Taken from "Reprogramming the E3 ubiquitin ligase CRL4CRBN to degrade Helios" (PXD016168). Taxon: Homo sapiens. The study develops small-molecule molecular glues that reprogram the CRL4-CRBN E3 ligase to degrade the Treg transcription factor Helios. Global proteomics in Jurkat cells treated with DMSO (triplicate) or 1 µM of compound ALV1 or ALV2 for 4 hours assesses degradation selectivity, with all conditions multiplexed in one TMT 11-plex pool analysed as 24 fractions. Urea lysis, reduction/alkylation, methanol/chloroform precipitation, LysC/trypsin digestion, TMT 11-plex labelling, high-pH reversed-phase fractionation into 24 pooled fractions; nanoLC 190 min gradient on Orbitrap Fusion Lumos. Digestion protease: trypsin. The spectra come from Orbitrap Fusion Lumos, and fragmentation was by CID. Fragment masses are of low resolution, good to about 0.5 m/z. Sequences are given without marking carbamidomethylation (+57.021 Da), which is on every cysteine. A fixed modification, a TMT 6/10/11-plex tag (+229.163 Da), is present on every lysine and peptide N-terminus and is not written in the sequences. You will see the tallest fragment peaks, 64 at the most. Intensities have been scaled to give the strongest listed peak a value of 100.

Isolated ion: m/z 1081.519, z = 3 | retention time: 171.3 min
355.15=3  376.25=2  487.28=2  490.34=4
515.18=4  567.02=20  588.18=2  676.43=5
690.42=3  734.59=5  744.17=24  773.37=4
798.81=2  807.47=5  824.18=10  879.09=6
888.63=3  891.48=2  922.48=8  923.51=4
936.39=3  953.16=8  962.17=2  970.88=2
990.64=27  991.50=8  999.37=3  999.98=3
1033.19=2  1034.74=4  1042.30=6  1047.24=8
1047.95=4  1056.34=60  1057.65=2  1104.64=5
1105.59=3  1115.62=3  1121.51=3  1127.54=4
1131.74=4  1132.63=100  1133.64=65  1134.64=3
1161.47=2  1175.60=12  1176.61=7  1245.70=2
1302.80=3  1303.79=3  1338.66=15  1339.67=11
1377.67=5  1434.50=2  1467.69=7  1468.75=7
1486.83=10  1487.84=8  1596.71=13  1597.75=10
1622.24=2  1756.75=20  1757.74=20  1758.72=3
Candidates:
* TETESNVNAYEECPSGIPIDMWNK [99%]
Bond coverage: 15 of 23
Protein: Protein FAM204A (FAM204A, Q9H8W3)
Measured neutral mass: 3241.535 Da
Identified fragments: y1 at 376.25, y2 at 490.34, y7++ at 567.02, y3 at 676.43, b4 at 690.42, y11++ at 744.17, b12++ at 798.81, y4 at 807.47, y12++ at 824.18, b13++ at 879.09, y13++ at 888.63, b6 at 891.48, y5 at 922.48, y5 M+1 at 923.51, y14++ at 953.16, b15++ at 970.88, b16-H2O++ or b7 at 990.64, b16++ at 999.37, y15++ at 1034.74, b17++ at 1056.34, y7-NH3 at 1115.62, y7 at 1132.63, y7 M+1 at 1133.64, b9 at 1175.60, y8 at 1245.70, y9 at 1302.80, y9 M+1 at 1303.79, b10 at 1338.66, b10 M+1 at 1339.67, b11 at 1467.69, y11 at 1486.83, y11 M+1 at 1487.84, b12 at 1596.71, b12 M+1 at 1597.75, b13 at 1756.75, b13 M+1 at 1757.74